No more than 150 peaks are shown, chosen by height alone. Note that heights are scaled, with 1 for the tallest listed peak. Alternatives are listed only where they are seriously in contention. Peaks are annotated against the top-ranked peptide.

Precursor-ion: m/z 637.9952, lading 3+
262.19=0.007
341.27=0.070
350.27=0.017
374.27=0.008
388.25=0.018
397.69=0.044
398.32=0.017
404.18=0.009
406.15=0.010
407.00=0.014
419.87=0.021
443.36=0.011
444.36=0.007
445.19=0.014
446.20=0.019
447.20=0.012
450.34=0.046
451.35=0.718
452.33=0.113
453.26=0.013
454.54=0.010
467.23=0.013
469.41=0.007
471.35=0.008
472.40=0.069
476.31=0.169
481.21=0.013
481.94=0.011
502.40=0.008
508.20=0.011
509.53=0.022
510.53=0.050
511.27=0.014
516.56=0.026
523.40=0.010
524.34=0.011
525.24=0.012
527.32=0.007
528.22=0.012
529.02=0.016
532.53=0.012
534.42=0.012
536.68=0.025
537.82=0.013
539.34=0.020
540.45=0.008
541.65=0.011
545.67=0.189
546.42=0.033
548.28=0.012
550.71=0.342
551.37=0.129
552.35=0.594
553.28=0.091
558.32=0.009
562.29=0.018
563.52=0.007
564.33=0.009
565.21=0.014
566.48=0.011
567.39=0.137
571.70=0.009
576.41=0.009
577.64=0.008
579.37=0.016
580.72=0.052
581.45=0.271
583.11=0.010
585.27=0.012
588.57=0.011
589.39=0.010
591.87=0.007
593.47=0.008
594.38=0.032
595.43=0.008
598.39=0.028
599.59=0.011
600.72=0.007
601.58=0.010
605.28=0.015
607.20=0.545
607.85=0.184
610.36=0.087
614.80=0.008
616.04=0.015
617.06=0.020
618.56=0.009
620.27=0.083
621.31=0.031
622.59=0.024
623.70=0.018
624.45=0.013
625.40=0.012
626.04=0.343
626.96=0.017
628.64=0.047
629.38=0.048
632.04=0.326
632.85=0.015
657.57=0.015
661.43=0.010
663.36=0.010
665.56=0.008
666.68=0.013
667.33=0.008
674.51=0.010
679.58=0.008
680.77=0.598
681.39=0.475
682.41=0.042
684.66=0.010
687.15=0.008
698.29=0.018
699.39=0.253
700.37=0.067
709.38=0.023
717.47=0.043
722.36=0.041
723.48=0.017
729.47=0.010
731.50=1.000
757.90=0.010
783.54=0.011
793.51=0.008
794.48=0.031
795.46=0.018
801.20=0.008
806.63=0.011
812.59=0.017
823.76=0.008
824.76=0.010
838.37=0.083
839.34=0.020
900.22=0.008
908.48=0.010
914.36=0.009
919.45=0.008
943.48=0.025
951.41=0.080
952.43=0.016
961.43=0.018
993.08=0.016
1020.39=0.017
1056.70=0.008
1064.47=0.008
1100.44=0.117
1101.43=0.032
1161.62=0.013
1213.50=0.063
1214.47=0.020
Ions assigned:
| m/z | ion |
|---|---|
| 451.35 | y1 +K(tmtpro) |
| 552.35 | y2 +T |
| 699.39 | y3 +F |
| 594.38 | b3 +(tmtpro)-SDS |
| 838.37 | b5 +ED |
| 419.87 | b5++ |
| 951.41 | b6 +I |
| 476.31 | b6++ |
| 1100.44 | b7 +C(mmts) |
| 550.71 | b7++ |
| 1213.50 | b8 +L |
| 607.20 | b8++ |
| 680.77 | b9++ +F |
| 731.50 | b10++ +T |
| 794.48 | y4-H2O |
| 943.48 | y5-H2O |
| 472.40 | y5-H2O++ |
| 598.39 | b8-H2O++ |
| 722.36 | b10-H2O++ |
| 632.04 | p-H2O+++ |
| 452.33 | y1 M+1 |
| 553.28 | y2 M+1 |
| 595.43 | b3 M+1 |
| 700.37 | y3 M+1 |
| 795.46 | y4-H2O M+1 |
| 839.34 | b5 M+1 |
| 952.43 | b6 M+1 |
| 1101.43 | b7 M+1 |
| 1214.47 | b8 M+1 |
Sequences that fit:
1) (tmtpro)-SDSEDIC(mmts)LFTK(tmtpro) [firm, 99%]
Modified residues: a TMTpro tag on the N-terminus, methylthio (MMTS) blocking on C7 and a TMTpro tag on K11; Calculated mass: 1910.9615 Da; Bond coverage: 7 of 10; Protein: Ribosomal L1 domain-containing protein 1 (RSL1D1, O76021); Organism: Homo sapiens; Neutral mass: 1910.964 Da

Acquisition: In terms of species, the sample is from Homo sapiens. Recorded for this sample: strain: neuroblastoma cell line expressing inducible ALK-BirA*; material: cells; extract: streptavidin pull-down of biotinylated proteins. Digest: trypsin. Fragmentation was carried out by CID, with Orbitrap Fusion Lumos as the instrument. MS2 resolution: low (0.5 m/z tolerance).